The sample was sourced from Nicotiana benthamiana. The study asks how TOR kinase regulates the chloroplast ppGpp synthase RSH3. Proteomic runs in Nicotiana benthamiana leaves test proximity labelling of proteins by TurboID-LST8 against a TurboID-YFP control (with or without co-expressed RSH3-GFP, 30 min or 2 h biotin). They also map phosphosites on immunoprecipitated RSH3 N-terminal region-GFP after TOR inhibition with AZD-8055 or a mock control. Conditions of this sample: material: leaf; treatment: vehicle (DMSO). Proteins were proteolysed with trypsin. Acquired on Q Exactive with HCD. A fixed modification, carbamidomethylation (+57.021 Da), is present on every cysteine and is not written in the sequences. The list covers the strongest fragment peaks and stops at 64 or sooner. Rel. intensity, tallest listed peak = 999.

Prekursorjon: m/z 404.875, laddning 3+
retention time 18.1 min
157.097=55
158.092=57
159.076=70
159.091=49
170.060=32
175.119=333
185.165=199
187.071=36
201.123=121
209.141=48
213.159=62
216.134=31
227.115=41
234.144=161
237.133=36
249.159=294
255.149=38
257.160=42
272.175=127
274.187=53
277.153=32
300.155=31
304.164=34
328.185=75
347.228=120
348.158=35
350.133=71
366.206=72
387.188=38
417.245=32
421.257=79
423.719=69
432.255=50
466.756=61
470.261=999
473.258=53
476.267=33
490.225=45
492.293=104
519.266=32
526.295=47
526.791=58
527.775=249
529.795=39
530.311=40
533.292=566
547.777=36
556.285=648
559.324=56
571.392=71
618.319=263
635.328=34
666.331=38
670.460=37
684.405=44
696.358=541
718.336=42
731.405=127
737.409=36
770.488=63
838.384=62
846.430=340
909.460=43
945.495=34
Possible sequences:
- TGDSRGFAFVR (very high)
Calculated mass: 1211.6047 Da | Matched intensity: 36% | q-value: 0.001
Peak labels: 158.092 = y1-NH3 | 159.076 = b2 | 175.119 = y1 | 257.160 = y2-NH3 | 274.187 = y2 | 421.257 = y3 | 470.261 = y8++ | 492.293 = y4 | 519.266 = y9-NH3++ | 527.775 = y9++ | 547.777 = y10-NH3++ | 556.285 = y10++